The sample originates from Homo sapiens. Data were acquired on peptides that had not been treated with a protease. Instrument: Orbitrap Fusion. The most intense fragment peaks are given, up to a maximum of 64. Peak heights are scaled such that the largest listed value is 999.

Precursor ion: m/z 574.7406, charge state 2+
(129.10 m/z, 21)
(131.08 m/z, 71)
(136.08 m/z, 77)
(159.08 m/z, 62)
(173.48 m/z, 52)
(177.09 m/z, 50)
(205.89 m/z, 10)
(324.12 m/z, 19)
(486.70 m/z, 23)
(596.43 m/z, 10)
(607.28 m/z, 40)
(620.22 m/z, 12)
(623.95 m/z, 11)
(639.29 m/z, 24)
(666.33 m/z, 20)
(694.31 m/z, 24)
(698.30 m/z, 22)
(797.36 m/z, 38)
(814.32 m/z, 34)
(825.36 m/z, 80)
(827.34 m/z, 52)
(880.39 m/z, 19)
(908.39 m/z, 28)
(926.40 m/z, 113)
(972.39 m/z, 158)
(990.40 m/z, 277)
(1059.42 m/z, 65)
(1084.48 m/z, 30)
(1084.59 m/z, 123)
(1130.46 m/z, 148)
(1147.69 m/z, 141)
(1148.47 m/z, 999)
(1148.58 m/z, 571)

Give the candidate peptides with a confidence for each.
SAYERSMM[Oxidation]SA
Confidence: 99%
Competing matches: nothing close

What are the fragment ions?
177.09: y2 | 324.12: y3 | 698.30: y6 | 827.34: y7 | 990.40: y8 | 159.08: b2 | 607.28: b5 | 694.31: b6 | 825.36: b7 | 972.39: b8 | 486.70: b8^2+ | 1059.42: b9 | 926.40: y8-CH4SO | 908.39: b8-CH4SO | 131.08: a2 | 797.36: a7 | 1148.47: parent | 136.08: immonium Y

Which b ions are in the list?
b2, b5, b6, b7, b8 and b9.

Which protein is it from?
Protein SON (SON, P18583), residues 1035 to 1044.